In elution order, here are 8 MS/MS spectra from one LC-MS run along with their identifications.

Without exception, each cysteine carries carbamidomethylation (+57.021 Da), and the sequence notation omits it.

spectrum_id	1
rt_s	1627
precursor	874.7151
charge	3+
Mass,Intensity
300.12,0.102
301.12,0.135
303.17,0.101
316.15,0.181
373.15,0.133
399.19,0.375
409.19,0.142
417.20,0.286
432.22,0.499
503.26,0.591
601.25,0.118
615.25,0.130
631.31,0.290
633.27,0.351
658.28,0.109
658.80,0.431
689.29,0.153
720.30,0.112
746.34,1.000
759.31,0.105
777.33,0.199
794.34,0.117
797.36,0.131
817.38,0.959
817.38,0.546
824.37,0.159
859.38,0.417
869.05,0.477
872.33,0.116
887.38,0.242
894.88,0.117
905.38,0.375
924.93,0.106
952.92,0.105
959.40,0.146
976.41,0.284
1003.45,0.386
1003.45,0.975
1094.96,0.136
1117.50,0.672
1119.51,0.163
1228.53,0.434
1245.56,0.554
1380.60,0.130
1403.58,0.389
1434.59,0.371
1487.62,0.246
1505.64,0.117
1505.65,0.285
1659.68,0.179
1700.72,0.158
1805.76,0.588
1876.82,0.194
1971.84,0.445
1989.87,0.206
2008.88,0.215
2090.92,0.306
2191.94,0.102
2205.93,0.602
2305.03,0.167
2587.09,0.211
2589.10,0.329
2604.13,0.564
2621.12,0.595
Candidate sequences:
- SETVDTSGQASDQAGANWADQAEQR	99%
Organism: Caulobacter vibrioides
Measured neutral mass: 2621.123 Da
Peaks accounted for: b3-H2O 300.12, y2 303.17, internal WAD 373.15, b4-H2O 399.19, y7²⁺ 409.19, b4 417.20, y3 432.22, y4 503.26, b6-H2O 615.25, y5 631.31, b6 633.27, y12²⁺ 658.80, b7 720.30, y6 746.34, b8-H2O 759.31, b8 777.33, y7 817.38, y16²⁺ 859.38, p-NH3³⁺ 869.05, b9-H2O 887.38, b9 905.38, b10-NH3 959.40, b10 976.41, y8 1003.45, y21-NH3²⁺ 1094.96, y9 1117.50, y11-NH3 1228.53, y11 1245.56, b15 1434.59, b16-H2O 1487.62, b16 1505.64, y16-NH3 1700.72, b18 1805.76, b19 1876.82, y19-H2O 1971.84, y19 1989.87, y20 2090.92, y21 2205.93, y22 2305.03

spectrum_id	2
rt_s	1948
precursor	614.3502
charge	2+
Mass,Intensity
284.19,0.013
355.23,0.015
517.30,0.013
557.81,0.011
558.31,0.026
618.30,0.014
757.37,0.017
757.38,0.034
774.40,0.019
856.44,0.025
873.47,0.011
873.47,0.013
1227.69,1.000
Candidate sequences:
- IGLAVGAEWRR	90%
Organism: Caulobacter vibrioides
Measured neutral mass: 1226.686 Da
Peaks accounted for: b3 284.19, b4 355.23, y3 517.30, y10²⁺ 557.81, y6-NH3 757.38, y6 774.40, y7-NH3 856.44, y7 873.47, p 1227.69

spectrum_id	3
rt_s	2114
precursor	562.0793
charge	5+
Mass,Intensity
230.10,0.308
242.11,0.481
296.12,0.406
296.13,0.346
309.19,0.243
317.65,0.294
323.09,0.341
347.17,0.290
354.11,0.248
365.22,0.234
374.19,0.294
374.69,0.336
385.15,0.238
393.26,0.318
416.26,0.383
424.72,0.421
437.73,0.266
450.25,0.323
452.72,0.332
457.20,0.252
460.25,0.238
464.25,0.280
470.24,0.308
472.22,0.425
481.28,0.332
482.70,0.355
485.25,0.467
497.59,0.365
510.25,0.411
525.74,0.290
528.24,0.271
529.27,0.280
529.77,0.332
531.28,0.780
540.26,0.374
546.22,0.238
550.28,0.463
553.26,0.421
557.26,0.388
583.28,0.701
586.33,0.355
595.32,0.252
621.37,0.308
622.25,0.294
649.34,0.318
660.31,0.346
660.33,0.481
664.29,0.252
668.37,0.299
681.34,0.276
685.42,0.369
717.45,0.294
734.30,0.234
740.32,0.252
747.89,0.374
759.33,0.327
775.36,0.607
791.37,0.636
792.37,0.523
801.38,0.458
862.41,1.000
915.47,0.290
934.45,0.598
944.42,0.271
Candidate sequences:
- HMGHAGAIVSGGKGGAEDKIAAMEDAGIR	90%
Organism: Caulobacter vibrioides
Measured neutral mass: 2805.360 Da
Peaks accounted for: b6²⁺ 296.13, y4 416.26, b9²⁺ 437.73, b10-H2O²⁺ 472.22, y5 531.28, y6 660.33, b8 775.36, y7 791.37, y8 862.41

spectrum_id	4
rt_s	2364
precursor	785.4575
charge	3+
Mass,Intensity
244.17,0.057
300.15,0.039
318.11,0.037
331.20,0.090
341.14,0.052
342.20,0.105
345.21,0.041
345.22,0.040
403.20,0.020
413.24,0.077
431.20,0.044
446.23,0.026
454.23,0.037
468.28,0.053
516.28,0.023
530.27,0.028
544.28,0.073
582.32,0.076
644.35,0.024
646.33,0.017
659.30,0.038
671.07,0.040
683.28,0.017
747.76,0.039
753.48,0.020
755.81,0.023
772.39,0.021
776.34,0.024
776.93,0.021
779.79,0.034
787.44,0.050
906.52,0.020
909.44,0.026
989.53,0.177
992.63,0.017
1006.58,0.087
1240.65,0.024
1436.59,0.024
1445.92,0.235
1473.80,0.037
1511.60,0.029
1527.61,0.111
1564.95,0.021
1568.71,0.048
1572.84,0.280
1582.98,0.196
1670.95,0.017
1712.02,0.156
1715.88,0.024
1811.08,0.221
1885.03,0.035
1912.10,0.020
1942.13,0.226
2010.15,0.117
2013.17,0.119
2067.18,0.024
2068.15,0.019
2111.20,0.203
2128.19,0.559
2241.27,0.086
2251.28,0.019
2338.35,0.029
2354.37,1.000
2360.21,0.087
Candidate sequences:
- LLDAMVEHPILVNRPIVVTPK	99%
Organism: Caulobacter vibrioides
Measured neutral mass: 2353.351 Da
Peaks accounted for: y2 244.17, internal DAM 318.11, b3 342.20, y3 345.22, b4 413.24, internal LDAM 431.20, b8-H2O²⁺ 446.23, b5 544.28, y20³⁺ 747.76, y7 753.48, b7 772.39, p-NH3³⁺ 779.79, b16²⁺ 906.52, b8 909.44, y13 1445.92, y14-H2O 1564.95, y14 1582.98, y15 1712.02, y16 1811.08, y17 1942.13, b18 2010.15, y18 2013.17, b19 2111.20, y19 2128.19, y20 2241.27, p 2354.37

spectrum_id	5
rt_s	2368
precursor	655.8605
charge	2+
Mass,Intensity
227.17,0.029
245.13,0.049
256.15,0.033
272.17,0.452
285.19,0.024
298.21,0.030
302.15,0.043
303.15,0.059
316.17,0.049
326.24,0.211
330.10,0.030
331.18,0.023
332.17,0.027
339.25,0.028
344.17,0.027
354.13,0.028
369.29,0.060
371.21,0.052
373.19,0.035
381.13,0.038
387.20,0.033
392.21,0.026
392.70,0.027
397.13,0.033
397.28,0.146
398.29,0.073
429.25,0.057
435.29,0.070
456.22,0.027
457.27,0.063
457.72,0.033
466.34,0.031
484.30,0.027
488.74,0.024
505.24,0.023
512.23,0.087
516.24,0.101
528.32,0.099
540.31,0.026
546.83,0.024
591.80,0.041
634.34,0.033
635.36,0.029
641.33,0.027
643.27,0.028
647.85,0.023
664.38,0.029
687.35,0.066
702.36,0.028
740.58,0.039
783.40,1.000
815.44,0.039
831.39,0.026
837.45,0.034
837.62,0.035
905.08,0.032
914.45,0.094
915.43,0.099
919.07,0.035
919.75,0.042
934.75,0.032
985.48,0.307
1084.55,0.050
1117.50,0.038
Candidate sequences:
- LLVAMPGIEDPR	99%
Organism: Caulobacter vibrioides
Measured neutral mass: 1309.706 Da
Peaks accounted for: b2 227.17, y2 272.17, internal VAM 302.15, b3 326.24, a4 369.29, y3 387.20, y7²⁺ 392.21, b4 397.28, y8²⁺ 457.72, internal PGIED 512.23, y4 516.24, b5 528.32, b7-H2O 664.38, y7 783.40, y8 914.45, y9 985.48, y10 1084.55

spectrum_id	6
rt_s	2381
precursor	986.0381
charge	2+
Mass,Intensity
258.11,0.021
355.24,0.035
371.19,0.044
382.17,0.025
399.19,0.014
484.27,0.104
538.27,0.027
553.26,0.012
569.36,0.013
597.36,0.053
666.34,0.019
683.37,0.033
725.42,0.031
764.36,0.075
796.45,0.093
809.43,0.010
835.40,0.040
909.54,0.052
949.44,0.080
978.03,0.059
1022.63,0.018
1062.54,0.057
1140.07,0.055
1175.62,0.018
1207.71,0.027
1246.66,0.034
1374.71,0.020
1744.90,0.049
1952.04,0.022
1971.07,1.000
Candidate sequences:
- LIQEIQAIINAPERPEH	99%
Organism: Caulobacter vibrioides
Measured neutral mass: 1970.062 Da
Peaks accounted for: b3 355.24, internal IQE 371.19, y3 382.17, b4 484.27, y4 538.27, b5 597.36, b6 725.42, y6 764.36, b7 796.45, y7 835.40, b8 909.54, y8 949.44, b9 1022.63, y9 1062.54, y10 1175.62, b11 1207.71, y11 1246.66, y12 1374.71, y15 1744.90, p 1971.07

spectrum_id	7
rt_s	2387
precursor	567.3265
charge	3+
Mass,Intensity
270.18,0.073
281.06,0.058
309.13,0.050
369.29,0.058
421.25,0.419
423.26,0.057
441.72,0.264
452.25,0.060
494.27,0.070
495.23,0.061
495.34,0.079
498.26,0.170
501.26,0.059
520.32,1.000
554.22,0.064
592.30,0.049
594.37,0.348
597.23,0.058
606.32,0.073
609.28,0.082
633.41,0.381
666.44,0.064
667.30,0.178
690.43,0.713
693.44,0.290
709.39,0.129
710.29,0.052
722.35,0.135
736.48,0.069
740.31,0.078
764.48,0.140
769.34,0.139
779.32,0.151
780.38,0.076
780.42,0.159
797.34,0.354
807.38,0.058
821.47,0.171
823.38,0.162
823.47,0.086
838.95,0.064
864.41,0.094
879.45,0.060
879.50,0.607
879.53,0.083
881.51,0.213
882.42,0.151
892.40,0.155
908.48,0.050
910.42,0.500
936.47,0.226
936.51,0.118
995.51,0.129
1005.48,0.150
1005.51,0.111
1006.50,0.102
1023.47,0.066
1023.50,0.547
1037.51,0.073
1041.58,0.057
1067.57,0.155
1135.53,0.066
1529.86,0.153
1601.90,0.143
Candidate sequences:
- VAVRPAVADMGIVFVR	99%
Organism: Caulobacter vibrioides
Measured neutral mass: 1698.958 Da
Peaks accounted for: b3 270.18, y3 421.25, y4 520.32, b6 594.37, y5 633.41, y6 690.43, b7 693.44, a8 736.48, b8 764.48, y7 821.47, b9 879.50, b11 1067.57, y14 1529.86

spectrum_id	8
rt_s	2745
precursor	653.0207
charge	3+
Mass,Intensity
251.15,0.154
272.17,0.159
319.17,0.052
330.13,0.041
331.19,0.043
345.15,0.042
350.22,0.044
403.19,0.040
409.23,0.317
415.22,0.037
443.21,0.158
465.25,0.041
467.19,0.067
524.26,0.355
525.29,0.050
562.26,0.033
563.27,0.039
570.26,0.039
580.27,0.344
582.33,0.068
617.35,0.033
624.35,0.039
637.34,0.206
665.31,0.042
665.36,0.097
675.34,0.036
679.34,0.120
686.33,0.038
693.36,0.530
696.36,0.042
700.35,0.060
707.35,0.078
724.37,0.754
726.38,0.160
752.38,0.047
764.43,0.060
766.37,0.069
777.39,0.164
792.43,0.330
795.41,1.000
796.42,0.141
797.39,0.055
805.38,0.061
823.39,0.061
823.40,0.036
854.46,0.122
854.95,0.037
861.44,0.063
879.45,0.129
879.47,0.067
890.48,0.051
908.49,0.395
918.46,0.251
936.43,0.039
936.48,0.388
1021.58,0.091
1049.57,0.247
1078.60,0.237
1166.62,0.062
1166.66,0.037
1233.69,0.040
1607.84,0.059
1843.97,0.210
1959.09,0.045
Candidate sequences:
- IHVDDIVSGLLASLDHPR	99%
Organism: Caulobacter vibrioides
Measured neutral mass: 1956.040 Da
Peaks accounted for: b2 251.15, y2 272.17, y5²⁺ 319.17, b3 350.22, y3 409.23, internal DIVS 415.22, internal VDDI 443.21, b4 465.25, internal HVDD 467.19, y4 524.26, b10²⁺ 525.29, b5-H2O 562.26, b5 580.27, b12²⁺ 617.35, y5 637.34, b6-H2O 675.34, b6 693.36, y6-NH3 707.35, y6 724.37, a7 764.43, y7-H2O 777.39, b7 792.43, y7 795.41, b8-H2O 861.44, b8 879.47, y8-H2O 890.48, y8 908.49, b9-H2O 918.46, b9 936.48, y9 1021.58, b10 1049.57, y10 1078.60, b12 1233.69, y15 1607.84, y17 1843.97

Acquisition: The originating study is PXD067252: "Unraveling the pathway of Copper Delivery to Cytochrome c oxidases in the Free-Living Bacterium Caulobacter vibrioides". The sample analysed here came from Caulobacter vibrioides NA1000. The study examines how Caulobacter vibrioides delivers copper to its aa3-type and cbb3-type cytochrome c oxidases, including the roles of the FixI ATPase, the PccA chaperone, CtaG and the outer membrane receptor TccA. Label-free proteomics compared whole-cell proteomes of wild type and Cu-trafficking or oxidase mutants, and of cells grown aerobically or microaerobically in PYE medium. Enzyme used for proteolysis: trypsin. Run on timsTOF Pro.